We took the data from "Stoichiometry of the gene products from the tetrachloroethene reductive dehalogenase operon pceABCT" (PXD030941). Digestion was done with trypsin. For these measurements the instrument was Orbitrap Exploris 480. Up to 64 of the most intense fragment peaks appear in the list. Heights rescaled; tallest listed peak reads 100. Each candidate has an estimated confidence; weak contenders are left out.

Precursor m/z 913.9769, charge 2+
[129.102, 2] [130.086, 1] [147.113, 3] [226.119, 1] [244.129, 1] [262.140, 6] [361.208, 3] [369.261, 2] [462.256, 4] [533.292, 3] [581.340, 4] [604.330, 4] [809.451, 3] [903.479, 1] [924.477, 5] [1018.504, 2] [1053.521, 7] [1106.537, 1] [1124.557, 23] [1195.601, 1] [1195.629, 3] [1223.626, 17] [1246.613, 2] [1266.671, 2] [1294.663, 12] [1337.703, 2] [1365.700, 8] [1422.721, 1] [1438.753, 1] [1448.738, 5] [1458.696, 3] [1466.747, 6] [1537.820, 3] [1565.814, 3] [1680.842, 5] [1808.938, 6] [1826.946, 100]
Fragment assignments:
1826.95,precursor
1124.56,b10
1223.63,b11
1294.66,b12
1365.70,b13
1053.52,b9
1466.75,b14
262.14,y2
924.48,b8
1448.74,b14-H2O
1680.84,b16
462.26,y4
604.33,y6
581.34,b5
1565.81,b15
809.45,b7
147.11,y1
1195.63,a11
533.29,y5
1458.70,y14
361.21,y3
1537.82,a15
369.26,b3
1337.70,a13
1266.67,a12
129.10,y1-H2O
1246.61,y12
1018.50,y10
130.09,y1-NH3
903.48,y9
1438.75,a14
1106.54,b10-H2O
244.13,y2-H2O
Top hit: VIRPDLDDEAVAATVDK
Reliability: firm, 99%
Also possible: nothing close
Mods: none | Formula: C78H131N21O29 | Backbone bonds with an ion: 12 of 16 | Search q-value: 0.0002 | Neutral mass: 1825.939 Da | Specificity: one end was not made by the enzyme | Order taken from the database: V1-R3, P4-D5, L6-D7